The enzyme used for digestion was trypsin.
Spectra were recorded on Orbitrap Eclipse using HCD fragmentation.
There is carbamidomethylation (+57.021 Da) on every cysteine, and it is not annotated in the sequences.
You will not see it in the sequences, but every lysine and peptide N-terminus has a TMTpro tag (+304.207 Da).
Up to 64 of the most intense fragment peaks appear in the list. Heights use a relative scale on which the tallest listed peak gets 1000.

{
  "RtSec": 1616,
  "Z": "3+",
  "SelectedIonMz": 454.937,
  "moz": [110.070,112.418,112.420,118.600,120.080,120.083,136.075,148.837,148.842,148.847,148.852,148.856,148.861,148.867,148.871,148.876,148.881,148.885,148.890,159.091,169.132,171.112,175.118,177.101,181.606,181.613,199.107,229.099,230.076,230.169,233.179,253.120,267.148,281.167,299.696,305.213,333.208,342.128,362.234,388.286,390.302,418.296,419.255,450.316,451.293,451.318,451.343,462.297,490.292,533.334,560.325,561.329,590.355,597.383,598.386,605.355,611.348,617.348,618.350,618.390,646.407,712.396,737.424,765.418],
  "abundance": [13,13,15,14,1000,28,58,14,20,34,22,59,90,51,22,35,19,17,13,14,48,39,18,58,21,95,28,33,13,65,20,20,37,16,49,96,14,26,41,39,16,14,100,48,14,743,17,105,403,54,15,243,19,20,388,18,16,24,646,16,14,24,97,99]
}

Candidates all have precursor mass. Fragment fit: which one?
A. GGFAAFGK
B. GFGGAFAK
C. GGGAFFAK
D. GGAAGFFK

D, i.e. GGAAGFFK. b and y ions matched in the spectrum: 3 for A, 2 for B, 3 for C and 9 for D.

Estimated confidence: 0.99
Peaks accounted for:
451.318  y1
598.386  y2
299.696  y2^2
362.234  b1
419.255  b2
490.292  b3
561.329  b4
618.350  b5
765.418  b6
462.297  a3
533.334  a4
590.355  a5
737.424  a6
120.080  imm. F
305.213  tag ion